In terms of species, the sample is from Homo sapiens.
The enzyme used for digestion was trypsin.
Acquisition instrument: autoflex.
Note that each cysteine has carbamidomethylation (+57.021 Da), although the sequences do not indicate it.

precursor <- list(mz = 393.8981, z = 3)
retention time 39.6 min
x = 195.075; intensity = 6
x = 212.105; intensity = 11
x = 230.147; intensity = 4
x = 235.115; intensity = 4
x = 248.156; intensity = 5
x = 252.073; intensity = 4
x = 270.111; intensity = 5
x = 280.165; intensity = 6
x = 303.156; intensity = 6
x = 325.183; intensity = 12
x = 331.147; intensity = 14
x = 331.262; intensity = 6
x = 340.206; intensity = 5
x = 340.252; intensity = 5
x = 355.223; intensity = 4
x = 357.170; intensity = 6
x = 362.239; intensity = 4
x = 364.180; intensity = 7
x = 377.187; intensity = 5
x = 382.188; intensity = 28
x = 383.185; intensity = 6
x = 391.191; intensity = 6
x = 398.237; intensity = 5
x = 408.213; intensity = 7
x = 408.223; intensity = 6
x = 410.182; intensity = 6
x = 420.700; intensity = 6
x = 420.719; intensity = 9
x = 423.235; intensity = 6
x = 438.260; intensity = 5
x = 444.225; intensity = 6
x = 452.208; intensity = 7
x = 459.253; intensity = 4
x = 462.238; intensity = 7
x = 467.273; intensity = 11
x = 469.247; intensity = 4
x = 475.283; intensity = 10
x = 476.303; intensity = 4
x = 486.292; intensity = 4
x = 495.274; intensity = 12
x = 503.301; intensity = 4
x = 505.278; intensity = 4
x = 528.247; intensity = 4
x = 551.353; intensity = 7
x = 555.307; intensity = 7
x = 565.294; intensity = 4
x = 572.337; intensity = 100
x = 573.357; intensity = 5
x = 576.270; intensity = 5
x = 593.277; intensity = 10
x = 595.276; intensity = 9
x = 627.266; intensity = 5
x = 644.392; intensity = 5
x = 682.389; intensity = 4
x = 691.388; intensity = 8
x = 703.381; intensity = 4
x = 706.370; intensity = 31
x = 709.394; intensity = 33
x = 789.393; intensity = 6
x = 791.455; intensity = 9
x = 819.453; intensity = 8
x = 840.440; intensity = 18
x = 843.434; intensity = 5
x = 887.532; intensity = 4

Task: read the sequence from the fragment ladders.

At charge 3+, a precursor m/z of 393.8981 gives a neutral mass of 1178.672 Da.

We read the y series from the C-terminus, starting from water plus a proton (19.018):
y2 248.156: +229.138 = a gap, perhaps K + T
y4 475.283: +227.127 = a gap, perhaps A + R, or L/I + N, or Q + V
y5 572.337: +97.054 = P
y6 709.394: +137.057 = H
y7 840.440: +131.046 = M
Delta mass, final y ion to intact peptide (MH+): 339.24 = a gap, not read here

b series, reading in from the N-terminus, initial value a proton (1.007):
b 340.252: +339.245 = a gap, not read here
b 819.453: +479.201 = a gap, not read here
Last b ion to whole peptide (MH+, less water): 342.22 = a gap, not read here

Given the precursor mass, the b ion at 819.453 and the y ion at 475.283 break bonds that are 114.05 apart: N
Given the precursor mass, the b ion at 819.453 and the y ion at 248.156 break bonds that are 113.08 apart: L/I

From these steps alone: (339.245 Da)MHPNL(229.138 Da). Read L as L or I.

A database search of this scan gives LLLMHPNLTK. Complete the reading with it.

- LLL: calculated 339.252, observed 339.245
- TK: calculated 229.143, observed 229.138
Peptide mass: 1178.685 Da (calculated).

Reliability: 99%
Ions assigned:
  230.147 y2-H2O
  248.156 y2
  325.183 int. PNL
  340.252 b3
  382.188 int. LMH
  420.719 y7++
  475.283 y4
  495.274 int. LLMH
  555.307 y5-NH3
  572.337 y5
  691.388 y6-H2O
  709.394 y6
  791.455 a7
  819.453 b7
  840.440 y7